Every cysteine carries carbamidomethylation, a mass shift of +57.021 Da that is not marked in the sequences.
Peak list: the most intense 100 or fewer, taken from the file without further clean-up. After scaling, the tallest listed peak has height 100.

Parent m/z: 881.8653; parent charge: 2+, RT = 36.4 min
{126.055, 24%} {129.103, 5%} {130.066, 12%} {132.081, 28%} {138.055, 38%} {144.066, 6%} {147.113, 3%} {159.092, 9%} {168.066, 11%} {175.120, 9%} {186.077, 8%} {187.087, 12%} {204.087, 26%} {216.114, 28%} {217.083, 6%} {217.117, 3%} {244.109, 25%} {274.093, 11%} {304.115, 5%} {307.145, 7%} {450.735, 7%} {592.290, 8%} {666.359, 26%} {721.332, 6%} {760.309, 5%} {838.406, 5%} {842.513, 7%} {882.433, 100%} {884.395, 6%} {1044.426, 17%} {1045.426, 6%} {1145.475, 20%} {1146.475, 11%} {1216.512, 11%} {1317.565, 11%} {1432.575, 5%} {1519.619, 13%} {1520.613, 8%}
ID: GWSDTATCYERECK [99%]
Chemical formula: C72H107N21O27S2
Theoretical neutral mass: 1761.7087 Da
Mass error: +4.2 ppm
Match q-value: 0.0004
From protein: Complement factor H (CFH, F7E3H8)
Order taken from the database: G1-W2, R11-E12
What each peak is:
147.113 y1
307.145 y2
592.290 y4
721.332 y5
884.395 y6
1044.426 y7
1145.475 y8
1216.512 y9
1317.565 y10
1432.575 y11
1519.619 y12
760.309 y12++
244.109 b2
129.103 y1-H2O
216.114 a2
217.083 int(DT)
304.115 int(SDT)
159.092 W immonium
217.117 a2 iso1
1045.426 y7 iso1
1146.475 y8 iso1
1520.613 y12 iso1

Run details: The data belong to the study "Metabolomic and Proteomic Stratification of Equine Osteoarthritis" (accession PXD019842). Source species: Equus caballus. Experimental condition: material: synovial fluid; extract: ProteoMiner depleted. Enzyme: trypsin. The experiment used Q Exactive as its mass spectrometer.